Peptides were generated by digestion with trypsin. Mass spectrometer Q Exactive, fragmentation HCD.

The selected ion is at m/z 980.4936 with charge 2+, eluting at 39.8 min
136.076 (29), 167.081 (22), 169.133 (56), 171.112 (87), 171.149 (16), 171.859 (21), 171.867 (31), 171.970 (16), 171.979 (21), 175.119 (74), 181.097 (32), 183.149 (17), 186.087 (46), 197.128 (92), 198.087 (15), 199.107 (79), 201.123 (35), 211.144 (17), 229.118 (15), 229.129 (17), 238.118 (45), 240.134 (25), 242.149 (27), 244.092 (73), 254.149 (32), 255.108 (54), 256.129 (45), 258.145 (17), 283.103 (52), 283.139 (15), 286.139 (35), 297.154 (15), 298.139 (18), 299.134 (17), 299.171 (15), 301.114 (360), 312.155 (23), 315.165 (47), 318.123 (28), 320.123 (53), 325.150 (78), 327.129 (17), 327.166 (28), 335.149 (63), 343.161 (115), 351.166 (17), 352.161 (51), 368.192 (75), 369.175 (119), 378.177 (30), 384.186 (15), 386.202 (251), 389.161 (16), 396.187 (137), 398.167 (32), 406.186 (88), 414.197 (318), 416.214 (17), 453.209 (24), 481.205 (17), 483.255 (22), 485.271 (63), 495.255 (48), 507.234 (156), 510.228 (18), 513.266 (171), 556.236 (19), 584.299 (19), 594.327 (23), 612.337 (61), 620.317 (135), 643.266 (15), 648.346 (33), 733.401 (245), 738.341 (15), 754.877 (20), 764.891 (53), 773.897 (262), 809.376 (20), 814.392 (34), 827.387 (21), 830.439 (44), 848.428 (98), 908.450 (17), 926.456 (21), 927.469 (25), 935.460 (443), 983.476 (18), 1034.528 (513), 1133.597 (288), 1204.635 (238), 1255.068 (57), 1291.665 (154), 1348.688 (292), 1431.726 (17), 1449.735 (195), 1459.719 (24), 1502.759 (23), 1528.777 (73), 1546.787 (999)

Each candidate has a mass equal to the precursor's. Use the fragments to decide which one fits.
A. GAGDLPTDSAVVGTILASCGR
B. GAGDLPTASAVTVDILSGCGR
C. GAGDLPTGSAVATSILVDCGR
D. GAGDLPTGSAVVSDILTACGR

D, namely GAGDLPTGSAVVSDILTACGR.

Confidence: 99%
Ions assigned: 175.12 = y1 +R; 335.15 = y3 +CG; 406.19 = y4 +A; 507.23 = y5 +T; 620.32 = y6 +L; 733.40 = y7 +I; 848.43 = y8 +D; 935.46 = y9 +S; 1034.53 = y10 +V; 1133.60 = y11 +V; 1204.64 = y12 +A; 1291.67 = y13 +S; 1348.69 = y14 +G; 1449.74 = y15 +T; 1546.79 = y16 +P; 773.90 = y16^2+; 830.44 = y17^2+ +L; 186.09 = b3 +GAG; 301.11 = b4 +D; 414.20 = b5 +L; 827.39 = b10; 926.46 = b11 +V; 318.12 = y3-NH3; 389.16 = y4-NH3; 1431.73 = y15-H2O; 1528.78 = y16-H2O; 764.89 = y16-H2O^2+; 283.10 = b4-H2O; 396.19 = b5-H2O; 738.34 = b9-H2O; 809.38 = b10-H2O; 908.45 = b11-H2O; 386.20 = a5; 171.11 = AV internal; 181.10 = PT-H2O internal; 183.15 = LP-CO internal; 199.11 = PT internal; 201.12 = DL-CO internal; 211.14 = LP internal; 229.12 = DL internal; 238.12 = PTG-H2O internal; 240.13 = SAV-H2O internal; 244.09 = AGD internal; 256.13 = PTG internal; 258.15 = SAV internal; 286.14 = GDL internal; 315.17 = GSAV internal; 343.16 = PTGS internal; 513.27 = PTGSAV internal